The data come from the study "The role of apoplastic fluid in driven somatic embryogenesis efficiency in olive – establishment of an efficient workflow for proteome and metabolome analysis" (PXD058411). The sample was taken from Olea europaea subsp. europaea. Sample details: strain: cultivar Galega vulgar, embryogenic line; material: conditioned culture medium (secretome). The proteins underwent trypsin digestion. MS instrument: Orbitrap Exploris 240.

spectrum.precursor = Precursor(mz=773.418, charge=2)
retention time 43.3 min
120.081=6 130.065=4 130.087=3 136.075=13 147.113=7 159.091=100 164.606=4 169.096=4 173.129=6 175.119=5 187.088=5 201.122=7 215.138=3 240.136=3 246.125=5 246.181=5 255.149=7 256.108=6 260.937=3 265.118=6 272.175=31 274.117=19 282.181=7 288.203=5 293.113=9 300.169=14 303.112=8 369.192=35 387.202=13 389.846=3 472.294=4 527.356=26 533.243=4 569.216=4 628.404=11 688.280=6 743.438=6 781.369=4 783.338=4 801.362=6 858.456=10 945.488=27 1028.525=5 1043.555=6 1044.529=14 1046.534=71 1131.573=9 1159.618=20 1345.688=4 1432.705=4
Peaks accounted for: 147.11 is y1 | 246.18 is y2 | 527.36 is y5 | 628.40 is y6 | 743.44 is y7 | 858.46 is y8 | 945.49 is y9 | 1046.53 is y10 | 1159.62 is y11 | 1345.69 is y12 | 201.12 is b2 | 387.20 is b3 | 130.09 is y1-NH3 | 1028.53 is y10-H2O | 369.19 is b3-H2O | 173.13 is a2 | 169.10 is internal PA | 215.14 is internal IT | 246.13 is internal SW-CO | 256.11 is internal SW-H2O | 272.18 is internal WI-CO | 274.12 is internal SW | 282.18 is internal PAI | 300.17 is internal WI | 159.09 is imm W
Candidate: ISWITSDDTPAIVK
Confidence in the match: 90%
Monoisotopic mass: 1544.8086 Da; Explained intensity: 76%; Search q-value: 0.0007; Taxon: Olea europaea; Residues whose order the peaks leave open: I1-S2, P10-I12